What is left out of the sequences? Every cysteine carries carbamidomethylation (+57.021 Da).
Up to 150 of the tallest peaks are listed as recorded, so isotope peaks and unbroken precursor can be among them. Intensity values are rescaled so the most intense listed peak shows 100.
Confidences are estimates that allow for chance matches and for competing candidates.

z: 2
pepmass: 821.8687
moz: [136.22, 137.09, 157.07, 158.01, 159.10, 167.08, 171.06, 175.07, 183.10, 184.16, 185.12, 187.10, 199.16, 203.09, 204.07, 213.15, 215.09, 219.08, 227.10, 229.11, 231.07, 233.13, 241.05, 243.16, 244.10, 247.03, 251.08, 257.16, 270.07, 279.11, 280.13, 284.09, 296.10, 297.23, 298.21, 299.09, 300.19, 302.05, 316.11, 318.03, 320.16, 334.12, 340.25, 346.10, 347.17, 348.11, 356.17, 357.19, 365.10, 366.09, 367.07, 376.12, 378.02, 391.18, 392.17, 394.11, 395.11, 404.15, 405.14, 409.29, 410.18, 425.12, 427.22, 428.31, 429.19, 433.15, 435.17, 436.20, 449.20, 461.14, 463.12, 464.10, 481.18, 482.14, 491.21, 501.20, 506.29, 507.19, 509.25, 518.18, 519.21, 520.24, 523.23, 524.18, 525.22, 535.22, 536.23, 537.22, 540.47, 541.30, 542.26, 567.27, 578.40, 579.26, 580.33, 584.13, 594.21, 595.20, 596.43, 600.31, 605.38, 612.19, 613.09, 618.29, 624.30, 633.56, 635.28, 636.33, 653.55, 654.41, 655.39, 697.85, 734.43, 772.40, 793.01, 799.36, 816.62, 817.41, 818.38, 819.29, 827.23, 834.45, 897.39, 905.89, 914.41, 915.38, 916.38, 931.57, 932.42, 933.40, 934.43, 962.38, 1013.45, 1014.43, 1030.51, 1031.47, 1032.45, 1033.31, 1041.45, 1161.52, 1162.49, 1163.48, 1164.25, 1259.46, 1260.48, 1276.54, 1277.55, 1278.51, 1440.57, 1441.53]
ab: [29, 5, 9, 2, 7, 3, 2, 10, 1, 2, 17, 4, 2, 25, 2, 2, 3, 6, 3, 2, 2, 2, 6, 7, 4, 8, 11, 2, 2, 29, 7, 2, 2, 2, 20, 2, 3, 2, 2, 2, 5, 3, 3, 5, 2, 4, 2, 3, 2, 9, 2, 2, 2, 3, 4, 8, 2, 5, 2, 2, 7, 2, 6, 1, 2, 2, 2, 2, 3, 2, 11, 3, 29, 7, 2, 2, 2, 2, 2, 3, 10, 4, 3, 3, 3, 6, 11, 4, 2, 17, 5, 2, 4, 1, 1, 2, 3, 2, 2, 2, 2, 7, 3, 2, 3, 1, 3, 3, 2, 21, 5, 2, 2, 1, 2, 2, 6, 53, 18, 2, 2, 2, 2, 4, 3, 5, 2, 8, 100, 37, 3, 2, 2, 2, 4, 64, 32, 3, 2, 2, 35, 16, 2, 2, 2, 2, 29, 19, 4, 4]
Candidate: SDYDMVDYLNELR[+10.0083] [almost certain]
Modifications: a heavy SILAC label on R13
Chemical formula: C64[13C]6H105N13[15N]4O26S
Theoretical neutral mass: 1641.7220 Da
Matched intensity: 65%
Source protein: Importin subunit beta-1 (KPNB1, Q14974)
Residues: 750-762
Protein's organism: Homo sapiens
Peak labels:
185.12	y1
298.21	y2
427.22	y3
541.30	y4
654.41	y5
817.41	y6
932.42	y7
1031.47	y8
1162.49	y9
1277.55	y10
203.09	b2
366.09	b3
481.18	b4
612.19	b5
167.08	y1-18
410.18	y3-17
523.23	y4-18
636.33	y5-18
799.36	y6-18
914.41	y7-18
915.38	y7-17
348.11	b3-18
463.12	b4-18
594.21	b5-18
175.07	a2
136.22	immonium Y
367.07	b3+i
428.31	y3+i
464.10	b4-18+i
482.14	b4+i
542.26	y4+i
595.20	b5-18+i
613.09	b5+i
655.39	y5+i
818.38	y6+i
916.38	y7-17+i
933.40	y7+i
1032.45	y8+i
1163.48	y9+i
1278.51	y10+i

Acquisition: The sample is from Homo sapiens. Instrument of acquisition: Orbitrap Fusion. Fragment m/z values are accurate only to about 0.5.